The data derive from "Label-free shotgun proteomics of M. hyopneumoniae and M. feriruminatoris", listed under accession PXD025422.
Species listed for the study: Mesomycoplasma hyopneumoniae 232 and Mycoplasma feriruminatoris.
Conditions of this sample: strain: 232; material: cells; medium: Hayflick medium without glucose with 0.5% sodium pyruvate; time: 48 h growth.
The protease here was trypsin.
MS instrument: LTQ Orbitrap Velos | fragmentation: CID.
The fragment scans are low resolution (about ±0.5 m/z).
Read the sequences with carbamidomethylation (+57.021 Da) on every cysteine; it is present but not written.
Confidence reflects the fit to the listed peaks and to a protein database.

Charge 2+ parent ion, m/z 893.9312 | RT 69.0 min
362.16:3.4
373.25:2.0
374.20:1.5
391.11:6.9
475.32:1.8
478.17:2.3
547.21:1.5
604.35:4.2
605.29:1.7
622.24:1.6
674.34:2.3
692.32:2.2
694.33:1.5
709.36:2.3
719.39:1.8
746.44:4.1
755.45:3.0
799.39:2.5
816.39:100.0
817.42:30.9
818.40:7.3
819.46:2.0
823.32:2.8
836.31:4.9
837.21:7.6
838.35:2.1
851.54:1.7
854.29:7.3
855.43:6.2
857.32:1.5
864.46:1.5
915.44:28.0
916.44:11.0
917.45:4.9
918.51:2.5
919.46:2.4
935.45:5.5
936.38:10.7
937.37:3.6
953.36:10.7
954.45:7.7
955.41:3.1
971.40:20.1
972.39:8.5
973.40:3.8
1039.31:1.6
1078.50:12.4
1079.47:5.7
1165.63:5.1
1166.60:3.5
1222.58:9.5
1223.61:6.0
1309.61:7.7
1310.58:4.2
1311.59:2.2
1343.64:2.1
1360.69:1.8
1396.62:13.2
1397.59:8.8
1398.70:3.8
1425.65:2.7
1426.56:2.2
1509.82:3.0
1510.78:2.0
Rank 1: NYLSSGSYVPDEITNK (99%)
Matched intensity: 73%
Cleavages seen: 12 of 15
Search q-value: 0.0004
Protein match: Adenylate kinase (adk, Q601J4)
Protein positions: 55-70
Protein's organism: Mesomycoplasma hyopneumoniae
Cleavage: one end was not made by the enzyme
Assigned peaks: y3 = 362.16, y4 = 475.32, y5 = 604.35, y6 = 719.39, y7 = 816.39, y8 = 915.44, y9 = 1078.50, y11 = 1222.58, y12 = 1309.61, y13 = 1396.62, y14++ = 755.45, b3 = 391.11, b4 = 478.17, b6 = 622.24, b7 = 709.36, b9 = 971.40, b13 = 1425.65, y7-NH3 = 799.39, b3-H2O = 373.25, b5-H2O = 547.21, b7-NH3 = 692.32, b8-H2O = 854.29, b9-H2O = 953.36, y7 13C = 817.42, y8 13C = 916.44, b9 13C = 972.39, y9 13C = 1079.47, y11 13C = 1223.61, y12 13C = 1310.58, y13 13C = 1397.59, b13 13C = 1426.56